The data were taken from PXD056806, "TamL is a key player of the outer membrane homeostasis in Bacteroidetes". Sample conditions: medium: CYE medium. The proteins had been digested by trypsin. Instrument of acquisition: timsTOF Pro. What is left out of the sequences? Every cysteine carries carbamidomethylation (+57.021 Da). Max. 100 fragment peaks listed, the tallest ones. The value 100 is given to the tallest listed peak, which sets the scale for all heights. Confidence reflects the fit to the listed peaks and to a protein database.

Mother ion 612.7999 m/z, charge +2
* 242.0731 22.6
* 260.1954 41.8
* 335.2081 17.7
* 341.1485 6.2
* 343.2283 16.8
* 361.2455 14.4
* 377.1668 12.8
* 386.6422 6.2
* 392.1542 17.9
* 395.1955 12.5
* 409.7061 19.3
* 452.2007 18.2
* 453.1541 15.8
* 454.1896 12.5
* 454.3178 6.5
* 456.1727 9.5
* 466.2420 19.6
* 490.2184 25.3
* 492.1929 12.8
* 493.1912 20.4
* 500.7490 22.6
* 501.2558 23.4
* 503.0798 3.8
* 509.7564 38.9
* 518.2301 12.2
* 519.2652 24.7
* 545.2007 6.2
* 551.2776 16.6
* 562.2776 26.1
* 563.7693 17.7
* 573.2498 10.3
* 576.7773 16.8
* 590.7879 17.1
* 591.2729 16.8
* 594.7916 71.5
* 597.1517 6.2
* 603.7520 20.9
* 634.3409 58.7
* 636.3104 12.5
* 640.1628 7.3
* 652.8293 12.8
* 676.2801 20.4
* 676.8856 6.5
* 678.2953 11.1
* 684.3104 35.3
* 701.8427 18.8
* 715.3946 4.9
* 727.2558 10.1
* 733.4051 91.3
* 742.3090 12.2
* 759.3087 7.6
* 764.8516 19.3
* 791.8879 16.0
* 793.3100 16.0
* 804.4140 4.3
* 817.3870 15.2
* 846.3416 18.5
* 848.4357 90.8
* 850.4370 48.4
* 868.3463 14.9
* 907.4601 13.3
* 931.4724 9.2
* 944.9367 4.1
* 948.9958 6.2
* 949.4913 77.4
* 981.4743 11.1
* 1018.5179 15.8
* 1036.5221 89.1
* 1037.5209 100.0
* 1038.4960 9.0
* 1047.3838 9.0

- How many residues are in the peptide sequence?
  Number of residues: 12.

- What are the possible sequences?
  TSSTDVSDATIK [high, 99%]

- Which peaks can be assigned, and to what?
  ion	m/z
y2+	260.1954
y3-H2O+	343.2283
y3+	361.2455
b4+	377.1668
y9-H2O++	466.2420
b5+	492.1929
y10-H2O++	509.7564
y11++	562.2776
b6-H2O+	573.2498
y6+	634.3409
b7+	678.2953
y7-H2O+	715.3946
y7+	733.4051
b8+	793.3100
b9-H2O+	846.3416
y8+	848.4357
y9-H2O+	931.4724
y9+	949.4913
y10-H2O+	1018.5179
y10+	1036.5221
y10+ 13C	1037.5209

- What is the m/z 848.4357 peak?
  The annotation at m/z 848.4357 is y8+, which stands for the last 8 residues (DVSDATIK), charge 1+.

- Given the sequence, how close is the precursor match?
  We calculate m/z 612.8013, so the error is -2.3 ppm.

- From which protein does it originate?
  UspA domain protein (Fjoh_2708, A5FGE1), residues 193 to 204.